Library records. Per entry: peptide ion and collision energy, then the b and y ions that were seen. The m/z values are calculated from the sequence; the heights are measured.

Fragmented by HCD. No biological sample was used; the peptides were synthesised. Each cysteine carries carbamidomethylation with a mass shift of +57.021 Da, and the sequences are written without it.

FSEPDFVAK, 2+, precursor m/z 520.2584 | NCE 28
[
* 147.113[6] <y_1+>
* 218.150[9] <y_2+>
* 235.108[25] <b_2+>
* 317.218[7] <y_3+>
* 338.687[8] <y_6++>
* 364.150[3] <b_3+>
* 464.287[10] <y_4+>
* 579.314[5] <y_5+>
* 676.366[100] <y_6+>
* 805.409[41] <y_7+>
* 892.441[55] <y_8+>
]

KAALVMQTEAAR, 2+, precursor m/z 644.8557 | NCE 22
[
* 175.119[10] <y_1+>
* 200.139[14] <b_2+>
* 246.156[4] <y_2+>
* 271.176[15] <b_3+>
* 317.193[11] <y_3+>
* 384.261[35] <b_4+>
* 483.329[54] <b_5+>
* 547.283[15] <y_5+>
* 614.369[16] <b_6+>
* 675.342[26] <y_6+>
* 742.428[11] <b_7+>
* 806.383[100] <y_7+>
* 843.476[4] <b_8+>
* 905.451[74] <y_8+>
* 972.518[9] <b_9+>
* 1018.535[25] <y_9+>
* 1089.572[44] <y_10+>
* 1114.593[5] <b_11+>
* 1160.609[42] <y_11+>
]

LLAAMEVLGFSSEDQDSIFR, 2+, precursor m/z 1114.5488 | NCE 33
[
* 175.119[14] <y_1+>
* 227.175[23] <b_2+>
* 298.213[27] <b_3+>
* 322.187[12] <y_2+>
* 369.250[17] <b_4+>
* 435.271[4] <y_3+>
* 500.290[9] <b_5+>
* 522.303[42] <y_4+>
* 629.333[21] <b_6+>
* 637.330[4] <y_5+>
* 728.401[20] <b_7+>
* 765.389[35] <y_6+>
* 841.485[2] <b_8+>
* 880.416[16] <y_7+>
* 898.507[3] <b_9+>
* 1009.458[10] <y_8+>
* 1045.575[4] <b_10+>
* 1096.491[25] <y_9+>
* 1183.523[60] <y_10+>
* 1330.591[29] <y_11+>
* 1387.612[100] <y_12+>
* 1500.697[44] <y_13+>
* 1599.765[12] <y_14+>
* 1728.807[5] <y_15+>
]

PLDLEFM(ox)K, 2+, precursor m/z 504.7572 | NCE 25
[
* 147.113[5] <y_1+>
* 211.144[41] <b_2+>
* 294.148[5] <y_2+>
* 326.171[20] <b_3+>
* 439.255[5] <b_4+>
* 441.217[12] <y_3+>
* 456.231[2] <y_7++>
* 568.298[8] <b_5+>
* 570.259[11] <y_4+>
* 683.343[18] <y_5+>
* 715.366[6] <b_6+>
* 798.370[100] <y_6+>
* 862.401[3] <b_7+>
* 911.454[43] <y_7+>
]

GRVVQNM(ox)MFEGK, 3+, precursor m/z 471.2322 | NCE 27
[
* 147.113[17] <y_1+>
* 204.134[67] <y_2+>
* 206.637[2] <b_4++>
* 214.130[6] <b_2+>
* 240.626[3] <y_4++>
* 270.666[10] <b_5++>
* 313.198[15] <b_3+>
* 327.688[16] <b_6++>
* 333.177[32] <y_3+>
* 401.205[42] <b_7++>
* 412.267[56] <b_4+>
* 436.686[5] <y_7++>
* 466.726[3] <b_8++>
* 480.245[99] <y_4+>
* 540.325[54] <b_5+>
* 611.286[100] <y_5+>
* 654.368[61] <b_6+>
* 758.321[21] <y_6+>
* 801.404[15] <b_7+>
* 872.364[18] <y_7+>
* 932.444[4] <b_8+>
]

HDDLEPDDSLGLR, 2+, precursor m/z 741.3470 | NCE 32
[
* 175.119[8] <y_1+>
* 253.093[51] <b_2+>
* 288.203[1] <y_2+>
* 345.224[3] <y_3+>
* 368.120[32] <b_3+>
* 436.727[1] <y_8++>
* 458.309[1] <y_4+>
* 481.204[20] <b_4+>
* 545.341[29] <y_5+>
* 610.247[47] <b_5+>
* 660.367[20] <y_6+>
* 775.394[3] <y_7+>
* 822.326[3] <b_7+>
* 872.447[100] <y_8+>
* 937.353[5] <b_8+>
* 1001.490[24] <y_9+>
* 1024.385[1] <b_9+>
* 1114.574[22] <y_10+>
* 1137.469[1] <b_10+>
* 1194.491[2] <b_11+>
* 1229.601[32] <y_11+>
* 1307.575[1] <b_12+>
* 1344.628[32] <y_12+>
]

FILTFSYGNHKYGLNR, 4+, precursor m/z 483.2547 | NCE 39
[
* 175.119[37] <y_1+>
* 261.160[32] <b_2+>
* 289.162[7] <y_2+>
* 374.244[5] <b_3+>
* 375.716[2] <y_6++>
* 402.246[4] <y_3+>
* 444.246[22] <y_7++>
* 459.267[48] <y_4+>
* 475.292[2] <b_4+>
* 501.267[5] <y_8++>
* 529.778[22] <y_9++>
* 611.310[27] <y_10++>
* 622.331[100] <y_5+>
* 654.826[42] <y_11++>
* 728.360[16] <y_12++>
* 750.426[59] <y_6+>
* 778.884[9] <y_13++>
* 887.485[17] <y_7+>
* 1001.528[6] <y_8+>
* 1058.549[19] <y_9+>
* 1221.612[4] <y_10+>
* 1308.644[6] <y_11+>
* 1308.674[6] <b_11+>
]

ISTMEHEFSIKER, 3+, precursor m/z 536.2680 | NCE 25
[
* 175.119[1] <y_1+>
* 201.123[12] <b_2+>
* 390.224[1] <y_6++>
* 432.257[3] <y_3+>
* 523.275[7] <y_8++>
* 587.796[8] <y_9++>
* 632.373[2] <y_5+>
* 653.316[14] <y_10++>
* 703.840[70] <y_11++>
* 747.356[100] <y_12++>
* 779.441[3] <y_6+>
* 908.484[1] <y_7+>
]

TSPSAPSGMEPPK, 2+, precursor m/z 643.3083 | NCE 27
[
* 147.113[1] <y_1+>
* 189.087[5] <b_2+>
* 244.166[1] <y_2+>
* 341.218[8] <y_3+>
* 421.707[2] <y_8++>
* 444.209[1] <b_5+>
* 457.226[3] <y_9++>
* 549.268[100] <y_11++>
* 592.784[3] <y_12++>
* 658.323[1] <y_6+>
* 842.408[32] <y_8+>
* 913.445[7] <y_9+>
* 1000.477[8] <y_10+>
* 1097.530[9] <y_11+>
]

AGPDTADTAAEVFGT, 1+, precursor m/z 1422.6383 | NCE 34
[
* 226.119[15] <b_3+>
* 324.155[6] <y_3+>
* 341.146[98] <b_4+>
* 442.193[100] <b_5+>
* 513.230[80] <b_6+>
* 628.257[62] <b_7+>
* 729.305[50] <b_8+>
* 800.342[57] <b_9+>
* 871.379[38] <b_10+>
* 1000.422[39] <b_11+>
* 1099.490[12] <b_12+>
]

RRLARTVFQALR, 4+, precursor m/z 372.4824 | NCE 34
[
* 157.108[15] <b_2++>
* 175.119[100] <y_1+>
* 218.482[7] <b_5+++>
* 252.165[6] <b_6+++>
* 285.187[3] <b_7+++>
* 288.203[36] <y_2+>
* 327.220[4] <b_5++>
* 334.210[11] <b_8+++>
* 359.240[63] <y_3+>
* 376.896[40] <b_9+++>
* 400.576[13] <b_10+++>
* 427.278[3] <b_7++>
* 438.270[5] <b_11+++>
* 444.274[7] <y_11+++>
* 487.299[36] <y_4+>
* 500.812[30] <b_8++>
* 531.314[7] <y_9++>
* 564.841[19] <b_9++>
* 587.856[9] <y_10++>
* 600.360[7] <b_10++>
* 634.367[15] <y_5+>
* 733.436[6] <y_6+>
* 834.483[2] <y_7+>
]